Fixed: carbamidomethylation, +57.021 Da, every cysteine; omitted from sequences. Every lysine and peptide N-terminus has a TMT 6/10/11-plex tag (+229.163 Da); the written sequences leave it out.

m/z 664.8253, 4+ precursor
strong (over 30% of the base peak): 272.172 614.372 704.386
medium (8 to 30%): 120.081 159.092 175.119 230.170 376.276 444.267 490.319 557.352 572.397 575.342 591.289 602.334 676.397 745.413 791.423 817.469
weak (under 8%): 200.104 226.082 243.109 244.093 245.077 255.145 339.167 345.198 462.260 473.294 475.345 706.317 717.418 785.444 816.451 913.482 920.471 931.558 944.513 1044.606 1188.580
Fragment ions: 614.372 (b4); 745.413 (b5); 376.276 (y1); 490.319 (y2); 230.170 (cleaved tag); 676.397 (y3); 159.092 (imm W); 120.081 (imm F); 791.423 (y4); 444.267 (b2); 557.352 (b3); 816.451 (b6); 345.198 (b1); 717.418 (a5); 1188.580 (b9); 920.471 (y5); 473.294 (y2-NH3); 944.513 (b7)
Candidates, best first:
1. DVLGMAQDEMAQAFEDWNK, near certain, 99%
Molecular formula: C110[13C]8H180N26[15N]2O37S2 | Monoisotopic mass: 2655.2715 Da | Error: +0.2 ppm | Bonds covered: 13 of 18 | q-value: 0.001 | Protein match: 6-phosphogluconate dehydrogenase, decarboxylating (PGD, P52209) | Position in protein: 207-225 | Residues the ladder does not order: D8-E9, M10-F14
Apparently also in the isolation window: TMLELINQLDGFDPR (3+), giving 175.119 (y1); 272.172 (y2); 462.260 (b2); 575.342 (b3); 591.289 (y5); 704.386 (b4); 706.317 (y6); 817.469 (b5)

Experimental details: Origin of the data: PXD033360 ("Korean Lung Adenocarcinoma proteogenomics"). Species of origin: Homo sapiens. Recorded for this sample: material: lung tissue; clinical group: never-smoker lung adenocarcinoma without EGFR or ALK alteration; extract: tryptic peptides, high-pH reversed-phase fraction, global proteome; fraction: 12. Protease used: trypsin. The mass spectrometer used was Q Exactive, with HCD as the fragmentation method.